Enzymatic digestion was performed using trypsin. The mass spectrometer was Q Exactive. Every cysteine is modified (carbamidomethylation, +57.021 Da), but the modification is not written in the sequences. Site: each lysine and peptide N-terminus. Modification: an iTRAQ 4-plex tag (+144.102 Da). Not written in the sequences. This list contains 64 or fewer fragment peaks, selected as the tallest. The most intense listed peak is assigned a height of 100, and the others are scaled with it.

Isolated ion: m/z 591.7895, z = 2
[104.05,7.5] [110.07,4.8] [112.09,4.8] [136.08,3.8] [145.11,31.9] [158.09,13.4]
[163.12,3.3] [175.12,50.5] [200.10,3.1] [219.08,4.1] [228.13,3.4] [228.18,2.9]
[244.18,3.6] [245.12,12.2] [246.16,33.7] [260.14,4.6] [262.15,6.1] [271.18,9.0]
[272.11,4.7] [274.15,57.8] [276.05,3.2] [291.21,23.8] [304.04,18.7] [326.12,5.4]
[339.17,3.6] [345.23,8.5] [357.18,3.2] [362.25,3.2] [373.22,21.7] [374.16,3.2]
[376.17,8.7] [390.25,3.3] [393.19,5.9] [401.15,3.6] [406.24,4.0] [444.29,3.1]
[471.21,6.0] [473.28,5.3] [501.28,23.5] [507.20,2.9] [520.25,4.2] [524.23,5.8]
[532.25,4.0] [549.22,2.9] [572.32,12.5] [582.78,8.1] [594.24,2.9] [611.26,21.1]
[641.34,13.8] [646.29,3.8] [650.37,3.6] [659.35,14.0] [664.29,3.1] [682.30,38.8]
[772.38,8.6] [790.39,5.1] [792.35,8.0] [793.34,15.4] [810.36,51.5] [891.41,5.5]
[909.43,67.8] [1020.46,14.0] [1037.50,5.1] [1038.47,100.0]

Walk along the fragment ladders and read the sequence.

Given a precursor m/z of 591.7895 and a charge of 2+, the neutral mass equals 1181.564 Da.

From the C-terminus, the y series, with water plus one proton (19.018) as its origin:
y1 175.12: +156.10 = R
y2 262.15: +87.03 = S
y3 393.19: +131.04 = M
y4 524.23: +131.04 = M
y5 611.26: +87.03 = S
y6 682.30: +71.04 = A
y7 810.36: +128.06 = Q
y8 909.43: +99.07 = V
MH+ minus the last y ion: 273.14 = E with the terminal +144.10

b ions in order from the N-terminus, measured from a proton (1.007):
b1 274.15: +273.14 = E with the terminal +144.10
b2 373.22: +99.07 = V
b3 501.28: +128.06 = Q
b4 572.32: +71.04 = A
b5 659.35: +87.03 = S
b6 790.39: +131.04 = M
From: last b ion; to: whole peptide (MH+ - H2O); difference: 374.17 = unidentified residues

The spectrum is assigned to EVQASMMSR, calculated mass 1181.565 Da.

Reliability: near certain, 99%
Fragment annotation: 104.05 [immonium M], 112.09 [immonium R-NH3], 145.11 [intact tag], 158.09 [y1-NH3], 175.12 [y1], 200.10 [internal-QA], 219.08 [internal-SM], 228.13 [internal-VQ], 245.12 [y2-NH3], 246.16 [a1], 262.15 [y2], 274.15 [b1], 345.23 [a2], 373.22 [b2], 376.17 [y3-NH3], 393.19 [y3], 473.28 [a3], 501.28 [b3], 507.20 [y4-NH3], 524.23 [y4], 572.32 [b4], 582.78 [prec-H2O^2], 594.24 [y5-NH3], 611.26 [y5], 641.34 [b5-H2O], 659.35 [b5], 664.29 [y6-H2O], 682.30 [y6], 772.38 [b6-H2O], 790.39 [b6], 792.35 [y7-H2O], 793.34 [y7-NH3], 810.36 [y7], 891.41 [y8-H2O], 909.43 [y8]